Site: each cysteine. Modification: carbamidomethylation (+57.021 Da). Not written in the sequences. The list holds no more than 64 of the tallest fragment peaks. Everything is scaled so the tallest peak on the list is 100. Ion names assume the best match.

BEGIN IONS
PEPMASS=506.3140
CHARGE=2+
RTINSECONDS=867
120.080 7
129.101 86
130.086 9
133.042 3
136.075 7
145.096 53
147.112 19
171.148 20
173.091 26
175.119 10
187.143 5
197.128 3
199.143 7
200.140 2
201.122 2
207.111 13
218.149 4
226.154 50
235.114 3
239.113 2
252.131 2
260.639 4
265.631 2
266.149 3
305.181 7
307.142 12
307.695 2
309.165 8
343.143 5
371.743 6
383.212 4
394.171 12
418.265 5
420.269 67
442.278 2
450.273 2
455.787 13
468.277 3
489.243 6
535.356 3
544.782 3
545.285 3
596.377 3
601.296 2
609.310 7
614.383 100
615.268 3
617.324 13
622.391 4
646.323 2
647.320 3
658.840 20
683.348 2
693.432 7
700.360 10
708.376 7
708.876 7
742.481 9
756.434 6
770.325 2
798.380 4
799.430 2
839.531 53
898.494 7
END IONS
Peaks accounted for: 147.112 -> y1, 218.149 -> y2, 305.181 -> y3, 418.265 -> y4, 614.383 -> y6, 307.695 -> y6(2+), 742.481 -> y7, 371.743 -> y7(2+), 839.531 -> y8, 420.269 -> y8(2+), 455.787 -> y9(2+), 173.091 -> b2, 129.101 -> y1-H2O, 130.086 -> y1-NH3, 200.140 -> y2-H2O, 201.122 -> y2-NH3, 596.377 -> y6-H2O, 252.131 -> b3-H2O, 145.096 -> a2, 197.128 -> PV internal, 226.154 -> PK internal, 468.277 -> PVLSA internal, 535.356 -> PKPVL internal, 622.391 -> PKPVLS internal
Possible identities:
1. TAPKPVLSAK: 0.99
Mods: none | Precursor mass error: +1.0 ppm | Matched intensity: 68% | Protein: Putative RNA polymerase II subunit B1 CTD phosphatase rpap-2 (rpap-2, P30641) | Protein positions: 227-236 | Measured neutral mass: 1010.613 Da

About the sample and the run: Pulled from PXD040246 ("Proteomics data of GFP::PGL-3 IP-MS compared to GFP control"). Derived from Caenorhabditis elegans. Sample conditions: material: embryos; treatment: heat stress (26 °C); extract: GFP-Trap immunoprecipitation. Digested with trypsin. These are HCD spectra acquired on Orbitrap Exploris 480.